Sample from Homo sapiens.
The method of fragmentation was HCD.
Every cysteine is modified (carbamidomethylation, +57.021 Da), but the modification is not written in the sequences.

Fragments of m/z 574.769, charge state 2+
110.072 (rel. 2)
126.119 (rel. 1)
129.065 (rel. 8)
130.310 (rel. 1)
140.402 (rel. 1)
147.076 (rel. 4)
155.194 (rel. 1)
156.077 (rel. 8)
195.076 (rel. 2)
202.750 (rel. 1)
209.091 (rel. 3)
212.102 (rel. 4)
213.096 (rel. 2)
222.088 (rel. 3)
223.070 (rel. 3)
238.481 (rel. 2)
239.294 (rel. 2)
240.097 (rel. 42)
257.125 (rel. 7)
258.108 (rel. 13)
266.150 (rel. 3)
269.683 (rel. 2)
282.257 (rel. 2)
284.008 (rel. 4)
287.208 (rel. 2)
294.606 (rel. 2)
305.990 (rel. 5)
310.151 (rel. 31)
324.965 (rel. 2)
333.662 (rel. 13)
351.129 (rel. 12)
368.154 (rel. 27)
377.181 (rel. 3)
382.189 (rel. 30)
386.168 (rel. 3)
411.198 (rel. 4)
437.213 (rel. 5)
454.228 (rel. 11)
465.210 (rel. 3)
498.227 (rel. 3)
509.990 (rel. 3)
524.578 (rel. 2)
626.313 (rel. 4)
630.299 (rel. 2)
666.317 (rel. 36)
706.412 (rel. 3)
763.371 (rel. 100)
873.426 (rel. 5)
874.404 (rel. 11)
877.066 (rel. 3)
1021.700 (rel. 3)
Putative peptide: EQQPPASTPGH
Confidence in the match: 99%
Calculated mass: 1147.5258 Da | Backbone bonds with an ion: 8 of 10 | Taxon: Homo sapiens
Peak identities:
110.072,imm H
156.077,y1+
213.096,y2+
240.097,b2-H2O+
257.125,internal QQ
258.108,b2+
266.150,internal PPA
310.151,y3+
333.662,y7++
368.154,b3-H2O+
382.189,y8++
386.168,b3+
411.198,y4+
437.213,y9-H2O++
454.228,internal PPAST
465.210,b4-H2O+
498.227,y5+
666.317,y7+
763.371,y8+
873.426,y9-H2O+
874.404,y9-NH3+